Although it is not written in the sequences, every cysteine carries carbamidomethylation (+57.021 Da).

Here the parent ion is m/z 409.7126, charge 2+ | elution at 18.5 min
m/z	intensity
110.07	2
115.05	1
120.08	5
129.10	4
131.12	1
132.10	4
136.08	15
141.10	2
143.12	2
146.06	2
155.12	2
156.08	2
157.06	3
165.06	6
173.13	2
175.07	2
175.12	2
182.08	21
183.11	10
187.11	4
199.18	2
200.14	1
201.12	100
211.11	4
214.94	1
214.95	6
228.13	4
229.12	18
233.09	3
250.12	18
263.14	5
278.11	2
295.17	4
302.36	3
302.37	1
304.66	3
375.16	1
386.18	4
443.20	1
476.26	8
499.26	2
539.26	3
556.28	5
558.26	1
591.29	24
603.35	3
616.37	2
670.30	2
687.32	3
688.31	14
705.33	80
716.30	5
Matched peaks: 263.14 (y2 +PF), 476.26 (y4 +RG), 591.29 (y5 +D), 705.33 (y6 +N), 228.13 (b2 +IN), 499.26 (b4 +DR), 556.28 (b5 +G), 687.32 (y6-H2O), 688.31 (y6-NH3), 211.11 (b2-NH3), 539.26 (b5-NH3), 200.14 (a2), 386.18 (internal-NDR), 443.20 (internal-NDRG), 120.08 (imm F)
Possible peptides:
- INDRGPF, secure
Modifications: none
Chemical formula: C36H55N11O11
Theoretical neutral mass: 817.4083 Da
Mass error: +2.9 ppm
Bond coverage: 5 of 6
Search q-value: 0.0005
Order taken from the database: P6-F7

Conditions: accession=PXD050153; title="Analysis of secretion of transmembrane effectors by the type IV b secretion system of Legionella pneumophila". Sample from Legionella pneumophila. The proteins had been digested by trypsin. Acquisition: HCD on Q Exactive.